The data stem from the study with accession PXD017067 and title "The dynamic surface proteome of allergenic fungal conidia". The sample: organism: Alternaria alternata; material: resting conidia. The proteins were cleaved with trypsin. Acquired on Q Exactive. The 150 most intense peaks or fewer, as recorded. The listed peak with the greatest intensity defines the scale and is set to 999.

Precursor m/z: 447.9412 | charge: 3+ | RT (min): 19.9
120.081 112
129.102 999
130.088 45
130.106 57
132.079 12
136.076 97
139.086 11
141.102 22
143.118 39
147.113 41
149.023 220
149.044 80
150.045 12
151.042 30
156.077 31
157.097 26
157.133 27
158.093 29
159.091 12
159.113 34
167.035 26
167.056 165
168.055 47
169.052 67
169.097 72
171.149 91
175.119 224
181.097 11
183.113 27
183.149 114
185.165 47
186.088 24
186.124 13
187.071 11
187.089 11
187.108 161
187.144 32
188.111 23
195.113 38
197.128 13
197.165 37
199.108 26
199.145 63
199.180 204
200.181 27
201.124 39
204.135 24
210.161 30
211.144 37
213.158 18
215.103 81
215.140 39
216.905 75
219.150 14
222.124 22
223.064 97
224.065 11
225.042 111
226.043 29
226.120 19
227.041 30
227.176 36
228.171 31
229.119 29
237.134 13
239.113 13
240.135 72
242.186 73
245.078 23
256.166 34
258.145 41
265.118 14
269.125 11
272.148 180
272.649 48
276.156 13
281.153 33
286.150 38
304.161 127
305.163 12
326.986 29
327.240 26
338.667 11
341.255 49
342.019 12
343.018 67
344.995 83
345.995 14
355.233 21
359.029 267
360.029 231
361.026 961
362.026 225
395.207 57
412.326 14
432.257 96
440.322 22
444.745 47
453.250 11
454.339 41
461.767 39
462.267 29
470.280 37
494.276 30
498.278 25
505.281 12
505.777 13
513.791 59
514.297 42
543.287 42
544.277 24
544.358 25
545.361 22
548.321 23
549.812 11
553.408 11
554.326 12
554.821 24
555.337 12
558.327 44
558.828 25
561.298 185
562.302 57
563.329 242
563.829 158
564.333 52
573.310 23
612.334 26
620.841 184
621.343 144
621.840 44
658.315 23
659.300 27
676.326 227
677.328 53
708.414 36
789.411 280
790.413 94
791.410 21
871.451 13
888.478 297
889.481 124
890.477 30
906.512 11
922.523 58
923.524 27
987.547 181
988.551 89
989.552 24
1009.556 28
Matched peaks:
175.119: y1
304.161: y2
432.257: y3
561.298: y4
281.153: y4^2+
676.326: y5
338.667: y5^2+
789.411: y6
395.207: y6^2+
888.478: y7
444.745: y7^2+
987.547: y8
494.276: y8^2+
558.327: y9^2+
227.176: b2
454.339: b4
553.408: b5
158.093: y1-NH3
286.150: y2-H2O
543.287: y4-H2O
544.277: y4-NH3
272.148: y4-H2O^2+
658.315: y5-H2O
659.300: y5-NH3
871.451: y7-NH3
549.812: y9-NH3^2+
199.180: a2
327.240: internal-KVV
341.255: internal-LKV
440.322: internal-LKVV
200.181: a2 isotope
272.649: y4-H2O^2+ isotope
305.163: y2 isotope
558.828: y9^2+ isotope
562.302: y4 isotope
677.328: y5 isotope
790.413: y6 isotope
791.410: y6 2nd isotope
889.481: y7 isotope
890.477: y7 2nd isotope
988.551: y8 isotope
989.552: y8 2nd isotope
First choice: ILKVVLDEKER
Reliability: almost certain
Runners-up: nothing close
PTMs: none
Elemental formula: C60H108N16O18
Calculated monoisotopic mass: 1340.8028 Da
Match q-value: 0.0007
Order not shown by the fragments: none